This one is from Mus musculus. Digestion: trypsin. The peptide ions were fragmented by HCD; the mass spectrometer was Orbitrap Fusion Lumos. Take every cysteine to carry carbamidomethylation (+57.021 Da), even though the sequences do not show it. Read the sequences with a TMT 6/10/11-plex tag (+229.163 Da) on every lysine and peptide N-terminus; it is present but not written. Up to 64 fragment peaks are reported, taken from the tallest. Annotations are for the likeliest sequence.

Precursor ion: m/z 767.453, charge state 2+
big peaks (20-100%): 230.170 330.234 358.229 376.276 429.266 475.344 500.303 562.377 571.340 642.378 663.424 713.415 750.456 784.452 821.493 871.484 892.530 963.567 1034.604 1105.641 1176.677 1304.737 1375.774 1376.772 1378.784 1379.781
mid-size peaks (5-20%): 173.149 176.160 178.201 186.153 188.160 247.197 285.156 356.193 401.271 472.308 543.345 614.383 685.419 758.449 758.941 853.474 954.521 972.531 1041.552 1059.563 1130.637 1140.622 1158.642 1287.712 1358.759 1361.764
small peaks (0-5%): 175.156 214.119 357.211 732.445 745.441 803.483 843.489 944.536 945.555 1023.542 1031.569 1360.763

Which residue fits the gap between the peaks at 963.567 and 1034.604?
For a gap of 71.037, the match is alanine (A), with residue mass 71.037.

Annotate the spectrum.
y1 +K 376.276; y2 +V 475.344; y3 +S 562.377; y4 +T 663.424; y5 +S 750.456; y6 +A 821.493; y7 +A 892.530; y8 +A 963.567; y9 +A 1034.604; y10 +A 1105.641; y11 +A 1176.677; b1 +Q 358.229; b2 +A 429.266; b3 +A 500.303; b4 +A 571.340; b5 +A 642.378; b6 +A 713.415; b7 +A 784.452; b8 +S 871.484; b9 +T 972.531; b10 +S 1059.563; b11 +V 1158.642; y5-H2O 732.445; y6-H2O 803.483; y8-H2O 945.555; b8-H2O 853.474; b9-H2O 954.521; b10-H2O 1041.552; b11-H2O 1140.622; a1 330.234; a2 401.271; a3 472.308; a4 543.345; a5 614.383; a6 685.419; a8 843.489; a9 944.536; a10 1031.569; a11 1130.637; precursor-H2O++ 758.449; precursor-NH3++ 758.941; internal-AAA 214.119; internal-AAAA 285.156; cleaved tag 230.170

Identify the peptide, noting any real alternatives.
* QAAAAAASTSVK	99%

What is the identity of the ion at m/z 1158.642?
The ion observed at m/z 1158.642 is b11. It represents the first 11 residues (QAAAAAASTSV), charge 1+.

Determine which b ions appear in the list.
b1, b2, b3, b4, b5, b6, b7, b8, b9, b10 and b11.

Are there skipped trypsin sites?
No missed cleavages.